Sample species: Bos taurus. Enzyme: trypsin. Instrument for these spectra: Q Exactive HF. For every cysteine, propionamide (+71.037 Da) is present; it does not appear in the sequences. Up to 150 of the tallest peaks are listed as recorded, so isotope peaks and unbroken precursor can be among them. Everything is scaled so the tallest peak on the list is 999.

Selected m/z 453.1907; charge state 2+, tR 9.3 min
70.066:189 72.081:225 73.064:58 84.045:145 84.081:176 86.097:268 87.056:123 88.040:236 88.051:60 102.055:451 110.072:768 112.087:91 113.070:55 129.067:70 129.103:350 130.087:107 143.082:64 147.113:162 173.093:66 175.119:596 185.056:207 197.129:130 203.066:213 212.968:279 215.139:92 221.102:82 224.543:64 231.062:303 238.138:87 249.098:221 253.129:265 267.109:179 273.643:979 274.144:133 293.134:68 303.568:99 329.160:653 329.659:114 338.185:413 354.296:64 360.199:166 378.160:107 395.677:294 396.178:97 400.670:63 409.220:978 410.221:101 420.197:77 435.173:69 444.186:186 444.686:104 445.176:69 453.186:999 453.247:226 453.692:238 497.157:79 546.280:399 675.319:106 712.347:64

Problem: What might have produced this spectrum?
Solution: DDEHAYR
Match probability: 0.99
Close rivals: n/a

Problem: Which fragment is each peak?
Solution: y1+ +R at 175.119, y2+ +Y at 338.185, y3+ +A at 409.220, y4+ +H at 546.280, y4++ at 273.643, y5+ +E at 675.319, y6++ +D at 395.677, b2+ +DD at 231.062, y5-H2O++ at 329.160, a1+ at 88.040, a2+ at 203.066, precursor-H2O++ at 444.186, int(EH-H2O) at 249.098, int(EH) at 267.109, imm. E-H2O at 84.045, imm. E at 102.055, imm. H at 110.072, imm. R-NH3 at 112.087, y4++ iso1 at 274.144, y5-H2O++ iso1 at 329.659, y6++ iso1 at 396.178, y3+ iso1 at 410.221, precursor-H2O++ iso1 at 444.686